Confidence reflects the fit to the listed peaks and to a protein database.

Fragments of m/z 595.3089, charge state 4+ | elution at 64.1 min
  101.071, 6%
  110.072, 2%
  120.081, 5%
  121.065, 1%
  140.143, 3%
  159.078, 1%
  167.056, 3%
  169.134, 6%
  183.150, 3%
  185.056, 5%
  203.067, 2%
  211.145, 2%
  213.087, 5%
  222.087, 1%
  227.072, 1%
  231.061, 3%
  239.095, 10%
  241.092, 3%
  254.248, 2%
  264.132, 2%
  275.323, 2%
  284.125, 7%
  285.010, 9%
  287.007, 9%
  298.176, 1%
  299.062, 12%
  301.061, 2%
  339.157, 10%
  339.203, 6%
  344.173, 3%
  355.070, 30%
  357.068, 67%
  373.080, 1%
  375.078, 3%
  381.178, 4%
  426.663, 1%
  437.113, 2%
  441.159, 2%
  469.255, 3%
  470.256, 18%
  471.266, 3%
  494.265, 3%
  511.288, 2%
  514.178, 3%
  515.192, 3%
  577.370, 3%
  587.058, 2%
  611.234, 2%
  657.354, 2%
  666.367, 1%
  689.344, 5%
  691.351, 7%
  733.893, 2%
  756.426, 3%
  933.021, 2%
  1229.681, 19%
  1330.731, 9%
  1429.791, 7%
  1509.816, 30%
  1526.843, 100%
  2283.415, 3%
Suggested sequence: DDPDAPLQPVTPLQLFEGRRN [0.90]
Calculated mass: 2377.2026 Da
Intensity explained: 45%
Cleavages seen: 7 of 20
Residues the ladder does not order: P3-A5, L7-Q8, P12-N21
Assigned peaks:
  101.071 immonium Q
  120.081 immonium F
  203.067 a2
  231.061 b2
  284.125 int. PDA
  298.176 int. PVT
  339.203 int. PLQ
  381.178 int. PDAP
  514.178 b5
  611.234 b6
  657.354 y11-NH3^2+
  933.021 y16^2+
  1229.681 y10
  1330.731 y11
  1429.791 y12
  1509.816 y13-NH3
  1526.843 y13

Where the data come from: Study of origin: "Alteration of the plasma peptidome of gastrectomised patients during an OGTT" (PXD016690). The sample was taken from Homo sapiens. Recorded for this sample: material: blood plasma; extract: acetonitrile precipitation and HLB solid-phase extraction (peptides). Keep in mind that nobody digested this sample with a protease before measuring it. Acquisition was done on Q Exactive.